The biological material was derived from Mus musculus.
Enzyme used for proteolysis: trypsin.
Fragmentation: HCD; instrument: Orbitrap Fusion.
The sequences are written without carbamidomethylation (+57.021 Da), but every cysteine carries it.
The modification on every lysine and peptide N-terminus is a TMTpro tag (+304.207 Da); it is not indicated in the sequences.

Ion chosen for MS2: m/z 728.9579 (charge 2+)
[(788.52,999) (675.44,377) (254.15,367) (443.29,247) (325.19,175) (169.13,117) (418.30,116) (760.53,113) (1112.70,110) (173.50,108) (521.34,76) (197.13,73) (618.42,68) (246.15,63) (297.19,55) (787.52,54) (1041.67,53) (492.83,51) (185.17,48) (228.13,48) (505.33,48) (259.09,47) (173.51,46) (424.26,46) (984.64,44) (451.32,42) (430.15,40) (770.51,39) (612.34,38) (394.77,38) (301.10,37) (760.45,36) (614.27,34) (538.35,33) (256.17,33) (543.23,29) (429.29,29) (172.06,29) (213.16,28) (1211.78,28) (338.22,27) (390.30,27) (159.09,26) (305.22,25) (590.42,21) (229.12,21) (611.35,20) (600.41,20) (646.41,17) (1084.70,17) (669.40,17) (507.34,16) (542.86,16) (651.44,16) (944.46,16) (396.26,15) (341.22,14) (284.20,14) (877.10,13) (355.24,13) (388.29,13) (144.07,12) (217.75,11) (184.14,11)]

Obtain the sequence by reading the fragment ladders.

The precursor at m/z 728.9579 with charge 2+ has a neutral mass of 1455.901 Da.

b ions: N-terminus first, starting mass one proton (1.007):
b1 418.30: +417.29 = L/I with the terminal +304.21
b2 505.33: +87.03 = S
b3 618.42: +113.09 = L/I
b4 675.44: +57.02 = G
b5 788.52: +113.08 = L/I
b7 984.64: +196.12 = a gap that could be P + V
b8 1041.67: +57.03 = G
b9 1112.70: +71.03 = A
b10 1211.78: +99.08 = V
Remaining mass between the last b ion and MH+ - H2O: 227.12 = a gap that could be L/I + N, or Q + V

Partial sequence: LSLGL[196.12 Da]GAV[227.12 Da]. Each L may be isoleucine.

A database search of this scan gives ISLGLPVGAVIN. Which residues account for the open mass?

196.12 Da is PV, whose residues add up to 196.121.
227.12 Da is IN, whose residues add up to 227.127.
Peptide mass: 1455.899 Da (calculated).

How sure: confident
Annotated peaks:
246.15  y2
669.40  y7
418.30  b1
505.33  b2
618.42  b3
675.44  b4
788.52  b5
984.64  b7
1041.67  b8
1112.70  b9
1211.78  b10
228.13  y2-H2O
229.12  y2-NH3
600.41  b3-H2O
770.51  b5-H2O
390.30  a1
590.42  a3
760.53  a5
1084.70  a9
169.13  internal-PV-CO
185.17  internal-VI-CO
197.13  internal-PV
213.16  internal-VI
254.15  internal-PVG
284.20  internal-LGL
325.19  internal-PVGA
341.22  internal-GAVI
424.26  internal-PVGAV
305.22  tag ion